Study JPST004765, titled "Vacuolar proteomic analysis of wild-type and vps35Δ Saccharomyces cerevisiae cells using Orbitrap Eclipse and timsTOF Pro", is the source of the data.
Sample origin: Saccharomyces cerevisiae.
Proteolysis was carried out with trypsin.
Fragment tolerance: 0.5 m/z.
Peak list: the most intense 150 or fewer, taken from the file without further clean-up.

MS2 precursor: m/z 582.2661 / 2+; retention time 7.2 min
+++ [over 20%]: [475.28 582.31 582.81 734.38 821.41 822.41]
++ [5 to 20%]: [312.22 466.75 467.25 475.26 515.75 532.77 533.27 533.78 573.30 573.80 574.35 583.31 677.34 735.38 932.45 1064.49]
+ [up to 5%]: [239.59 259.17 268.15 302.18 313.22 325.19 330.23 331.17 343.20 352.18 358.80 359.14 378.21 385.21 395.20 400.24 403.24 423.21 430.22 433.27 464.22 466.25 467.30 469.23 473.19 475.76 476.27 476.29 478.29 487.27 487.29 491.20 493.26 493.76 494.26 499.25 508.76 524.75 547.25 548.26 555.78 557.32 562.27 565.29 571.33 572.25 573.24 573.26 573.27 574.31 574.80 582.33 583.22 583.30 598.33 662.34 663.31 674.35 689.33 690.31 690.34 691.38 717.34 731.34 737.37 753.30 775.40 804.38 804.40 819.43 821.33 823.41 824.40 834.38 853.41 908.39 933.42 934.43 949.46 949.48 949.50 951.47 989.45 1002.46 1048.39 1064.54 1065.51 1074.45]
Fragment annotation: 312.22 (y2); 325.19 (b3-H2O); 343.20 (b3); 430.22 (b4); 475.28 (y3); 532.77 (y8 2+); 557.32 (y4-NH3); 562.27 (a5); 574.35 (y4); 689.33 (b6); 717.34 (y5-NH3); 734.38 (y5); 735.38 (y5 isotope); 804.38 (y6-NH3); 821.41 (y6); 822.41 (y6 isotope); 834.38 (b7-H2O); 932.45 (y7-NH3); 933.42 (y7-NH3 isotope); 949.50 (y7); 989.45 (b8); 1064.49 (y8)
Best hit: VDQSC(cam)VYHR
Estimated confidence: secure
Competing matches: none found
Calculated mass: 1162.5189 Da | Mass error: -1.1 ppm | Intensity explained: 31% | Neutral mass: 1162.518 Da | Residues whose order the peaks leave open: none